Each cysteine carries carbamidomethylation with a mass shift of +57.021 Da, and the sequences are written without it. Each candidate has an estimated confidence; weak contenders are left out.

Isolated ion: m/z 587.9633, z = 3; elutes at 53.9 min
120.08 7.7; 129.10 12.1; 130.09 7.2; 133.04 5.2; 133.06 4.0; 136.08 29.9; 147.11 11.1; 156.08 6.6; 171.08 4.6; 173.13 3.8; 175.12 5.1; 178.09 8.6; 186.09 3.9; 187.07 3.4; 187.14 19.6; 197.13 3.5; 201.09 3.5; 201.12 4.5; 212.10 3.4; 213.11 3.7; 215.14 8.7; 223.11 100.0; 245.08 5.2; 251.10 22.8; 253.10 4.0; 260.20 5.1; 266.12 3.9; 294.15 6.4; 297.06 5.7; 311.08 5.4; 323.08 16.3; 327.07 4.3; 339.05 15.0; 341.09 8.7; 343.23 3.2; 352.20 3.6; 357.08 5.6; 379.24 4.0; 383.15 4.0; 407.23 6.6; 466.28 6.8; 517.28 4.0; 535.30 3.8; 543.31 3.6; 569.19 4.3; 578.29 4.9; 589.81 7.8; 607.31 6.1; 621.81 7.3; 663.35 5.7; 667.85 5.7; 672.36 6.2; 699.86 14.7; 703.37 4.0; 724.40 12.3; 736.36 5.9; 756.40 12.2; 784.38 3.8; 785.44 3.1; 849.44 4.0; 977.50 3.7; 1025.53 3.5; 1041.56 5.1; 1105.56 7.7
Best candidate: SYIGVHQQIEAEM[+15.9949]IK, very strong, 99%
Mods: oxidation on M13; Calculated monoisotopic mass: 1760.8767 Da; Error: -4.9 ppm; Share of listed intensity explained: 60%; Bond coverage: 11 of 14; Protein's organism: Homo sapiens; Observed mass: 1760.868 Da
Ion assignments:
147.11 → y1+ +K
260.20 → y2+ +I
407.23 → y3+ +M[+15.9949]
607.31 → y5+ +AE
736.36 → y6+ +E
849.44 → y7+ +I
977.50 → y8+ +Q
1105.56 → y9+ +Q
621.81 → y10++ +H
699.86 → y12++ +GV
756.40 → y13++ +I
251.10 → b2+ +SY
578.29 → b10++
129.10 → y1-H2O+
130.09 → y1-NH3+
343.23 → y3-CH4SO+
543.31 → y5-CH4SO+
672.36 → y6-CH4SO+
785.44 → y7-CH4SO+
1041.56 → y9-CH4SO+
589.81 → y10-CH4SO++
667.85 → y12-CH4SO++
724.40 → y13-CH4SO++
223.11 → a2+
201.09 → internal EA
266.12 → internal HQ
294.15 → internal GVH
136.08 → imm(Y)

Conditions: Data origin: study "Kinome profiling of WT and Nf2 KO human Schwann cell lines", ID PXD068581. The sample was taken from Homo sapiens. Experimental condition: strain: hTERT ipn02.3 2lambda Schwann cell line; material: cultured Schwann cells; genotype: NF2 knockout; clone: NF2 knockout clone 3; medium: DMEM with 10% fetal bovine serum; extract: multiplexed kinase inhibitor bead (MIB) enrichment. The digesting enzyme was trypsin. Tandem mass spectra were obtained on Q Exactive HF by means of HCD fragmentation.